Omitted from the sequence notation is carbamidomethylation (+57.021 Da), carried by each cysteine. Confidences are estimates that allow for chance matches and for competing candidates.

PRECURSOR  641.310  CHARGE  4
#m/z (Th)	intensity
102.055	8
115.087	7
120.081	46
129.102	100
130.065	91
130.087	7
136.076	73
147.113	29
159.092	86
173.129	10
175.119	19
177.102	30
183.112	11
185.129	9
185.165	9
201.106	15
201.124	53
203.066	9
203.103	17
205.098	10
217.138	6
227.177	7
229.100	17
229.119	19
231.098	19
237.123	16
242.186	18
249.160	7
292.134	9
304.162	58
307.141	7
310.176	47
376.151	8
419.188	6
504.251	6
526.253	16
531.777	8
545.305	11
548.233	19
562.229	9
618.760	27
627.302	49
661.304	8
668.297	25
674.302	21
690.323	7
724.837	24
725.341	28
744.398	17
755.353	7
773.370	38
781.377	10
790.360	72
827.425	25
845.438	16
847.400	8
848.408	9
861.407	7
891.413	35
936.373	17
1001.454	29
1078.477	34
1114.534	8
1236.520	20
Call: VKDTDDVPMILVGN[+0.9840]KCDLEDER - 0.99
Modifications: deamidation on N14 | Elemental formula: C106H176N28O41S2 | Calculated mass: 2561.1989 Da | Matched intensity: 25% | Cleavages seen: 12 of 21 | Measured neutral mass: 2561.211 Da | Residues whose order the peaks leave open: V1-D6, P8-M9, G13-K15, C16-D17
Assignments: 102.055 [immonium E]; 175.119 [y1]; 304.162 [y2]; 419.188 [y3]; 548.233 [y4]; 618.760 [y10++]; 661.304 [y5]; 668.297 [y11++]; 674.302 [b6]; 724.837 [y12++]; 725.341 [y12++ isotope]; 755.353 [b7-H2O]; 773.370 [b7]; 781.377 [y13++]; 936.373 [y7]; 1001.454 [b9]; 1114.534 [b10]; 1236.520 [y10]
Further peaks fit a co-eluting peptide: EVIKPYDWTYTTDYK (3+, m/z 641.31): 147.113 [y1]; 229.119 [b2]; 310.176 [y2]; 526.253 [y4]; 627.302 [y5]; 790.360 [y6]; 845.438 [b7]; 891.413 [y7]

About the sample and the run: Source species: Homo sapiens. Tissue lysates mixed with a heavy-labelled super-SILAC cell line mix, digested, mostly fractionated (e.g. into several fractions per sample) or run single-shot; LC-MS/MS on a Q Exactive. Experimental condition: strain: MCF7; material: cell line. Peptides were produced with trypsin as the protease. The peptide ions were fragmented by HCD.